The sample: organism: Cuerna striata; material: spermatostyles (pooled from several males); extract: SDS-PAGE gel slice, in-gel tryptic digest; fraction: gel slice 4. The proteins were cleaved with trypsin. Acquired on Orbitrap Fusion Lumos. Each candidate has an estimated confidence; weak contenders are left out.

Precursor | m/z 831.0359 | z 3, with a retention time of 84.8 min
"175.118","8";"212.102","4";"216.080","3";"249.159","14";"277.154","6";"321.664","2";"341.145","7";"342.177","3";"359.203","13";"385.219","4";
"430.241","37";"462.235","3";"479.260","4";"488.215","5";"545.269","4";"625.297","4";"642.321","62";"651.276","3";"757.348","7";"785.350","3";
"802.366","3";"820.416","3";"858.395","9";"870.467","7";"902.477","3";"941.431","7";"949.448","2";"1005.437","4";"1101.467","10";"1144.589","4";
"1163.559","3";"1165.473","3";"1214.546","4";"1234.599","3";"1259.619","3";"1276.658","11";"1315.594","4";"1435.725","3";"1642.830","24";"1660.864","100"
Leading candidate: YIANPNEFYTLC[Carbamidomethyl]M[Oxidation]TDPDAPSR
ID confidence: very high, 99%
Mods: carbamidomethylation on C12 and oxidation on M13 | Calculated mass: 2490.0832 Da | Precursor error: +1.1 ppm | Share of listed intensity explained: 57% | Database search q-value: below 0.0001 | Neutral mass: 2490.086 Da
Assigned peaks: y1 = 175.118 | NP internal = 212.102 | a2 = 249.159 | b2 = 277.154 | y6 2+ = 321.664 | PNE internal = 341.145 | y3-NH3 = 342.177 | y3 = 359.203 | y4 = 430.241 | b4 = 462.235 | PNEF internal = 488.215 | y5 = 545.269 | y6-NH3 = 625.297 | y6 = 642.321 | PNEFY internal = 651.276 | y7 = 757.348 | b7-NH3 = 785.350 | b7 = 802.366 | y8 = 858.395 | y9-CH4SO = 941.431 | b8 = 949.448 | y9 = 1005.437 | y10-CH4SO = 1101.467 | y10 = 1165.473 | y11-CH4SO = 1214.546 | y12-CH4SO = 1315.594